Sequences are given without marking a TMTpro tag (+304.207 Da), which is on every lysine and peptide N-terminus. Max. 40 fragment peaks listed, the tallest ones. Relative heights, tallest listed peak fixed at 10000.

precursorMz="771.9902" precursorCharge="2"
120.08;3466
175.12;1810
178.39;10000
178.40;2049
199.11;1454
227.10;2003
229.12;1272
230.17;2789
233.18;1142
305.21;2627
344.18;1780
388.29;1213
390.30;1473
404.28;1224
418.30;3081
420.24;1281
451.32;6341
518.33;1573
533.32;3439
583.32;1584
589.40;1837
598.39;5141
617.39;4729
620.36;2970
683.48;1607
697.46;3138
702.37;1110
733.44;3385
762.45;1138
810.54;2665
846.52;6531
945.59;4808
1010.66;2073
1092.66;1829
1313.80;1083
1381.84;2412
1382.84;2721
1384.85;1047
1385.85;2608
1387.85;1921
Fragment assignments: 120.08 = immonium F; 305.21 = tag ion; 390.30 = a1; 418.30 = b1; 451.32 = y1; 533.32 = b2; 598.39 = y2; 620.36 = b3; 697.46 = y3; 733.44 = b4; 810.54 = y4; 846.52 = b5; 945.59 = b6; 1010.66 = y6; 1092.66 = b7
Best match: IDSILVFK 0.99
PTMs: only the fixed ones
Calculated monoisotopic mass: 1541.9678 Da
Intensity explained: 50%
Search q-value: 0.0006
Protein match: Dynamin-like GTPase MGM1, mitochondrial (MGM1, P32266)
Position in protein: 864-871
Organism: Saccharomyces cerevisiae
Observed mass: 1541.966 Da
Residues whose order the peaks leave open: none

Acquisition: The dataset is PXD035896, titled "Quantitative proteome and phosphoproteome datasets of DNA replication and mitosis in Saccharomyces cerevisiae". The sample was prepared from Saccharomyces cerevisiae. Conditions of this sample: strain: W303; material: cells; genotype: wild type; medium: YEPD (yeast extract, peptone, glucose); method: TMT isobaric labelling. The peptides come from proteins digested with trypsin. Ions fragmented via HCD.